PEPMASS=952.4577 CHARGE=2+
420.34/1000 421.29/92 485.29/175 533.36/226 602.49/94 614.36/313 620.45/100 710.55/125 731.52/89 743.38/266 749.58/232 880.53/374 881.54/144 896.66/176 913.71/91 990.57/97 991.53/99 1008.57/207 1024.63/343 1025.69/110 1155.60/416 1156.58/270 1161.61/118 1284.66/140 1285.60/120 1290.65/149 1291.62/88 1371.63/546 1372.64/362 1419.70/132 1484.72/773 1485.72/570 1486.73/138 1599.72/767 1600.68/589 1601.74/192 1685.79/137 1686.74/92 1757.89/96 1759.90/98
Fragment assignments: 485.29 -> y3, 614.36 -> y4, 743.38 -> y5, 880.53 -> y6, 1008.57 -> y7, 1155.60 -> y8, 1284.66 -> y9, 1371.63 -> y10, 1484.72 -> y11, 420.34 -> b1, 533.36 -> b2, 620.45 -> b3, 749.58 -> b4, 896.66 -> b5, 1024.63 -> b6, 1161.61 -> b7, 1290.65 -> b8, 1419.70 -> b9, 710.55 -> b9(2+), 990.57 -> y7-H2O, 991.53 -> y7-NH3, 602.49 -> b3-H2O, 731.52 -> b4-H2O, 421.29 -> b1 M+1, 881.54 -> y6 M+1, 1025.69 -> b6 M+1, 1156.58 -> y8 M+1, 1285.60 -> y9 M+1, 1291.62 -> b8 M+1, 1372.64 -> y10 M+1, 1485.72 -> y11 M+1
Ranking: {"(itraq8)-DISEFQHEEFYR": "99%"}
Monoisotopic mass: 1902.9055 Da | Intensity explained: 78% | Bond coverage: 9 of 11 | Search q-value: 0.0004 | Observed mass: 1902.901 Da | Order not fixed by the main ion series: F10-R12

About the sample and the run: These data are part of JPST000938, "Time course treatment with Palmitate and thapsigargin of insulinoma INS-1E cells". The sample was sourced from Rattus rattus. Experimental condition: material: INS-1E insulinoma cells; strain: INS-1E. The peptides result from digestion with trypsin. The instrument was LTQ Orbitrap Velos, and the fragmentation method was CID. Fragment m/z values are accurate only to about 0.5.